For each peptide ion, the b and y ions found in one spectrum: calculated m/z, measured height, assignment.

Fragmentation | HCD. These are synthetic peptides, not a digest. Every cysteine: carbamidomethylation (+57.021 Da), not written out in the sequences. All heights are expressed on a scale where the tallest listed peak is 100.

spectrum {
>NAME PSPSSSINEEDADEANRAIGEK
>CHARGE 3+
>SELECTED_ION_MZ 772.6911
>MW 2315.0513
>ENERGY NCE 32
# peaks
(147.113 30) y1
(185.092 100) b2
(333.177 30) y3
(446.261 12) y4
(587.297 25) y11^2+
(709.331 14) y13^2+
(773.853 42) y14^2+
(830.874 72) y15^2+
(887.416 34) y16^2+
(930.932 58) y17^2+
(974.448 55) y18^2+
(987.522 21) y9
(1017.964 63) y19^2+
(1066.491 82) y20^2+
(1102.549 29) y10
(1110.007 32) y21^2+
(1173.586 20) y11
(1288.613 19) y12
}

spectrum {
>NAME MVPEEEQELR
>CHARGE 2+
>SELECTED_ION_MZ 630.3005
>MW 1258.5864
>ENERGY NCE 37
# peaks
(175.119 29) y1
(231.116 10) b2
(288.203 33) y2
(417.246 9) y3
(515.246 36) y8^2+
(545.304 25) y4
(674.347 33) y5
(803.389 90) y6
(932.432 92) y7
(1029.485 100) y8
(1128.553 1) y9
}

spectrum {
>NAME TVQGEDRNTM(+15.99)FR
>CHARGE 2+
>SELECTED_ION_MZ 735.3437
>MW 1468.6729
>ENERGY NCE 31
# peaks
(175.119 52) y1
(201.123 33) b2
(322.187 11) y2
(329.182 17) b3
(420.711 100) y6^2+
(478.224 29) y7^2+
(571.256 5) y9^2+
(630.273 12) b6
(635.286 13) y10^2+
(684.313 9) y5
(786.374 11) b7
(1001.465 6) b9
(1148.500 9) b10
(1295.568 13) b11
}

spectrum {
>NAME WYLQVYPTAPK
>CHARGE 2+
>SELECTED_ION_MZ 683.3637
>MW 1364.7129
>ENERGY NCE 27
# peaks
(147.113 2) y1
(244.166 30) y2
(315.203 7) y3
(350.150 81) b2
(416.250 3) y4
(452.250 2) y8^2+
(463.234 19) b3
(508.792 7) y9^2+
(513.303 52) y5
(590.324 1) y10^2+
(591.293 10) b4
(676.366 63) y6
(690.361 7) b5
(775.435 53) y7
(853.424 3) b6
(903.493 59) y8
(1016.578 100) y9
(1051.525 1) b8
(1122.562 2) b9
(1179.641 19) y10
(1219.615 1) b10
}

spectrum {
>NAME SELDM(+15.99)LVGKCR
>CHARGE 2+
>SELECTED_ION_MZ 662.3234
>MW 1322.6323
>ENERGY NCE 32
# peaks
(175.119 58) y1
(217.082 60) b2
(335.150 24) y2
(440.231 24) y7^2+
(445.193 11) b4
(497.744 17) y8^2+
(520.266 100) y4
(554.286 36) y9^2+
(619.334 58) y5
(732.419 26) y6
(879.454 19) y7
(994.481 20) y8
(1107.565 13) y9
}

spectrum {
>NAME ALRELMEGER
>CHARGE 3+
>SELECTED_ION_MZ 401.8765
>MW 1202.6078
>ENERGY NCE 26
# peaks
(175.119 20) y1
(181.095 1) y3^2+
(185.128 4) b2
(235.640 1) b4^2+
(292.182 5) b5^2+
(304.162 4) y2
(311.137 3) y5^2+
(341.230 5) b3
(357.702 1) b6^2+
(361.183 69) y3
(470.272 20) b4
(490.226 100) y4
(510.251 26) y8^2+
(566.793 15) y9^2+
(583.356 79) b5
(621.266 25) y5
(714.397 24) b6
}

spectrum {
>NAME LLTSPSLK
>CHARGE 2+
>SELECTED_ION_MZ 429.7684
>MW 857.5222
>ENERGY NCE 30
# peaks
(147.113 9) y1
(222.644 1) y4^2+
(227.175 23) b2
(260.197 6) y2
(316.684 1) y6^2+
(328.223 1) b3
(347.229 2) y3
(373.226 1) y7^2+
(444.282 35) y4
(531.314 15) y5
(632.361 100) y6
(745.445 24) y7
}

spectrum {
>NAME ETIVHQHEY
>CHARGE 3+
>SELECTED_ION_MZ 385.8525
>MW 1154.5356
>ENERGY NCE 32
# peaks
(182.081 38) y1
(231.098 1) b2
(311.124 5) y2
(357.154 100) y5^2+
(406.688 57) y6^2+
(423.217 2) b7^2+
(448.183 47) y3
(463.230 18) y7^2+
(513.754 3) y8^2+
(576.241 16) y4
(580.309 2) b5
(713.300 40) y5
(812.369 14) y6
}

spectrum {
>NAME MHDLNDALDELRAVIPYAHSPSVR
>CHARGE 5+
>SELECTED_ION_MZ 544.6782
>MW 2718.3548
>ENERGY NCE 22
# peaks
(175.119 1) y1
(269.107 1) b2
(306.134 2) b5^2+
(338.510 4) y9^3+
(341.685 3) y6^2+
(363.647 13) b6^2+
(377.204 1) y7^2+
(384.134 1) b3
(399.166 11) b7^2+
(455.708 2) b8^2+
(458.272 2) y4
(497.218 3) b4
(507.262 24) y9^2+
(513.221 1) b9^2+
(522.635 3) y14^3+
(545.304 100) y5
(563.804 1) y10^2+
(565.649 8) y15^3+
(577.743 1) b10^2+
(603.992 81) y16^3+
(611.261 3) b5
(641.686 95) y17^3+
(665.365 12) y18^3+
(682.363 2) y6
(703.708 7) y19^3+
(726.288 19) b6
(747.854 2) b13^2+
(753.400 1) y7
(797.325 14) b7
(853.930 1) b15^2+
}

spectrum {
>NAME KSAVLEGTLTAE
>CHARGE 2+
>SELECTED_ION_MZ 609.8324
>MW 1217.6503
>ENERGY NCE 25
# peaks
(148.060 72) y1
(219.098 87) y2
(320.145 37) y3
(386.240 21) b4
(433.229 5) y4
(450.263 6) b9^2+
(499.324 22) b5
(500.787 33) b10^2+
(534.277 3) y5
(536.306 15) b11^2+
(591.298 10) y6
(628.366 24) b6
(685.388 6) b7
(720.341 10) y7
(786.436 32) b8
(833.425 13) y8
(899.520 76) b9
(1000.567 100) b10
(1071.604 51) b11
}

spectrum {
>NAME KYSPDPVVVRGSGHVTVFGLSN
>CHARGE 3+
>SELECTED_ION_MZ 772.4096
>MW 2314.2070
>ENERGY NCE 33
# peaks
(133.061 54) y1
(220.093 100) y2
(292.166 25) b2
(333.177 8) y3
(379.198 24) b3
(390.198 7) y4
(476.250 1) b4
(537.267 20) y5
(591.277 40) b5
(636.335 2) y6
(643.349 8) b12^2+
(671.859 7) b13^2+
(715.381 2) y14^2+
(737.383 2) y7
(740.389 49) b14^2+
(787.398 2) b7
(789.923 24) b15^2+
(840.447 25) b16^2+
(862.976 6) y17^2+
(889.981 21) b17^2+
(963.515 6) b18^2+
(985.535 2) b9
(992.026 21) b19^2+
(1012.532 3) y20^2+
(1048.568 5) b20^2+
(1094.063 4) y21^2+
}

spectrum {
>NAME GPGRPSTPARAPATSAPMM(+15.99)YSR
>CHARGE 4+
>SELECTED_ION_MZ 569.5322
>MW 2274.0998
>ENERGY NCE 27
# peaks
(155.081 3) b2
(175.119 1) y1
(233.132 1) b5^2+
(262.151 2) y2
(327.172 7) b7^2+
(368.204 2) b4
(400.675 92) y6^2+
(406.223 2) b13^3+
(425.214 5) y3
(436.194 8) y7^2+
(439.906 2) b14^3+
(524.946 1) b17^3+
(572.250 14) y4
(608.831 10) b13^2+
(653.337 5) b7
(659.355 11) b14^2+
(702.871 31) b15^2+
(707.682 10) y20^3+
(738.389 100) b16^2+
(800.343 45) y6
(811.893 9) y15^2+
(852.436 3) b18^2+
}